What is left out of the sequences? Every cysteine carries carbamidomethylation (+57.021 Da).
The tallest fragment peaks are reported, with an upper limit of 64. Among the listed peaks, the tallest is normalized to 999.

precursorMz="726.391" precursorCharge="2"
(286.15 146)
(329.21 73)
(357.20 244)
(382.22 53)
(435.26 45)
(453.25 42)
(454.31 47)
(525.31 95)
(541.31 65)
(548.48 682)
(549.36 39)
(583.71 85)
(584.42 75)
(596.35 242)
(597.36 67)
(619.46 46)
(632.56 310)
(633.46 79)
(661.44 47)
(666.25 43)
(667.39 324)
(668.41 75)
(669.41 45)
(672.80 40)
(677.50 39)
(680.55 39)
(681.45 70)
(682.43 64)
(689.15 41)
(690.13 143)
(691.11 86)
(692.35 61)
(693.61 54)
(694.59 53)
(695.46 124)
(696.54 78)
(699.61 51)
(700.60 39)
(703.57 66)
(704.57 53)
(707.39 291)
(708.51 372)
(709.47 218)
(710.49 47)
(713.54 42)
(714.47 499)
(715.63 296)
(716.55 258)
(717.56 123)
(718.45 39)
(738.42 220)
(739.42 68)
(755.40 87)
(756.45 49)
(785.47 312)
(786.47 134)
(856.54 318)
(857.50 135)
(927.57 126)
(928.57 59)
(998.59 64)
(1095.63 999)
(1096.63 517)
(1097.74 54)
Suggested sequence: AE[+14.0157]AAPAAAAPAAATGVK
Estimated probability: 0.90
Alternative assignments: none in contention
Modified residues: methylation on E2; Formula: C63H106N18O21; Bond coverage: 8 of 16; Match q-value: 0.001; Measured neutral mass: 1450.767 Da; Residues whose order the peaks leave open: A1-E2, P10-K17
Annotation: y13 1095.63; y13 2+ 548.48; y13 13C 1096.63; y8 714.47; b8 667.39; y10 856.54; y9 785.47; y8 13C 715.63; b4 357.20; b7 596.35; b9 738.42; b3 286.15; y10 13C 857.50; y9 13C 786.47; y11 927.57; b6 525.31; b8 13C 668.41; a4 329.21; b9 13C 739.42; b7 13C 597.36; y12 998.59; y11 13C 928.57; b5 454.31; y15 2+ 619.46

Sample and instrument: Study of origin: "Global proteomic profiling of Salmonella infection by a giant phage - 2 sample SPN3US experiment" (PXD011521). The digesting enzyme was trypsin. Recorded on LTQ Orbitrap Velos. Fragment tolerance: 0.5 m/z.